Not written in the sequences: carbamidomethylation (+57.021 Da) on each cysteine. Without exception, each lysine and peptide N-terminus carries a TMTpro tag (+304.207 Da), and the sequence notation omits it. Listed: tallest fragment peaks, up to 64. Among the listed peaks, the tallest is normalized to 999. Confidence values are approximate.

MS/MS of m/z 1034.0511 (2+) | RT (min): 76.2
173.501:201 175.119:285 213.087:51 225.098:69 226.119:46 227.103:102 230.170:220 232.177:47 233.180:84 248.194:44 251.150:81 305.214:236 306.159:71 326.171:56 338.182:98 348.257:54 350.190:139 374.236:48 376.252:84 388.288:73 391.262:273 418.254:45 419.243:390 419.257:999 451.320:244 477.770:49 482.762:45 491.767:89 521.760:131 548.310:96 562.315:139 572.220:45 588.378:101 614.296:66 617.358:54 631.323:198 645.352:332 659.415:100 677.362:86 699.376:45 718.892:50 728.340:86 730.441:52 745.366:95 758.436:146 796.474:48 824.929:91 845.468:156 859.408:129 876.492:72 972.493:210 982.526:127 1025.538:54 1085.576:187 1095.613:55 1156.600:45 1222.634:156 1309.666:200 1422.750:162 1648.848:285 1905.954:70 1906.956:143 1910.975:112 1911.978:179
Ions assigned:
- y1 +R, 175.119
- y2 +M, 306.159
- y3 +I, 419.243
- y5 +PD, 631.323
- y6 +N, 745.366
- y7 +N, 859.408
- y8 +L, 972.493
- y9 +L, 1085.576
- y10 +H, 1222.634
- y11 +S, 1309.666
- y12 +I, 1422.750
- b1 +N, 419.257
- b3 +PE, 645.352
- b4 +I, 758.436
- b5 +S, 845.468
- b6 +H, 982.526
- b7 +L, 1095.613
- b7^2, 548.310
- b10^2 +LNN, 718.892
- b12 +PD, 1648.848
- b12^2, 824.929
- y5-17, 614.296
- y6-17, 728.340
- a1, 391.262
- a3, 617.358
- a4, 730.441
- prec-17^2, 1025.538
- internal PD, 213.087
- internal SH, 225.098
- internal PE, 227.103
- internal HL, 251.150
- internal PDI, 326.171
- internal ISH, 338.182
- internal PEISHL, 677.362
- intact tag, 305.214
Rank 1: NPEISHLLNNPDIMR
Probability correct: 0.99
Lower-ranked matches: n/a
Elemental formula: C83[13C]7H148N24[15N]2O27S | Theoretical neutral mass: 2066.0903 Da | Explained intensity: 68% | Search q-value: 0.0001 | Organism: Rattus norvegicus | Observed mass: 2066.088 Da | Stretches of unproven order: P2-E3, P11-D12

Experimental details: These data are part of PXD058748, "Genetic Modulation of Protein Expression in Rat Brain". Sample from Rattus norvegicus. Recorded for this sample: material: whole brain. The enzyme used for digestion was trypsin. These are HCD spectra acquired on Orbitrap Fusion.